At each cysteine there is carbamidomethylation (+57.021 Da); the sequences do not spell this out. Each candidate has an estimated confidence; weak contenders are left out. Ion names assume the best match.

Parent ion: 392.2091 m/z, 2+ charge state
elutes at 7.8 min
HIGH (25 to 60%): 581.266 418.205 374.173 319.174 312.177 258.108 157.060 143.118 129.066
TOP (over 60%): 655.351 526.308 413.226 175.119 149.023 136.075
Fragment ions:
- 413.226: y3
- 655.351: y5
- 526.308: y4
- 175.119: y1
- 129.066: b2
- 258.108: b3
- 319.174: y5-18^2
- 312.177: y2
Candidate peptides:
  GAELTHR: 0.99
Mods: none
Share of listed intensity explained: 61%
Backbone bonds with an ion: 5 of 6
Order taken from the database: G1-A2

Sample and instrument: Recorded for this sample: material: biological traces on historical clothing; extract: SDS-PAGE single band, trypsin digest. Enzymatic digestion was performed using trypsin. Measured on Orbitrap Astral.